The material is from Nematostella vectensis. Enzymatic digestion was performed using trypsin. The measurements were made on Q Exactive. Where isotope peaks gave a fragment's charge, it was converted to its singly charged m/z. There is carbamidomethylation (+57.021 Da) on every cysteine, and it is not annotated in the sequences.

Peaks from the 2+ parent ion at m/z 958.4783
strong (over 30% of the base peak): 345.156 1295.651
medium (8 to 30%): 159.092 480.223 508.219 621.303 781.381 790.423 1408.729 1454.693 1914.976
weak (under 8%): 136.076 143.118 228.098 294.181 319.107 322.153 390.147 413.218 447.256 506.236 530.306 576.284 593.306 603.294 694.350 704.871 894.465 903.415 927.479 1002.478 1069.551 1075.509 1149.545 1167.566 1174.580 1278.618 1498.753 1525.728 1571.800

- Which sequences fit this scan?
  {"TGWYLPEAAHPYHVFK": "99%"}

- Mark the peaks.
  - 294.181: y(2)
- 530.306: y(4)
- 790.423: y(6)
- 927.479: y(7)
- 1069.551: y(9)
- 1295.651: y(11)
- 1408.729: y(12)
- 704.871: y(12)²⁺
- 1571.800: y(13)
- 345.156: b(3)
- 508.219: b(4)
- 621.303: b(5)
- 1278.618: y(11)-NH3
- 603.294: b(5)-H2O
- 480.223: a(4)
- 593.306: a(5)
- 506.236: int(PEAAH)
- 136.076: imm Y
- 159.092: imm W

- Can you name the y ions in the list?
  y2, y4, y6, y7, y9, y11, y12 and y13.

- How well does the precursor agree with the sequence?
  The deviation from the calculated m/z of 958.4781 is +0.2 ppm.

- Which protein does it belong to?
  DJ-1/PfpI domain-containing protein (NEMVEDRAFT_v1g231045, A7SWG9), residues 21 to 36 (other genes whose proteins hold it: 2).

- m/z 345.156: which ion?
  That's b(3) at m/z 345.156, in other words the first 3 residues (TGW), charge 1+.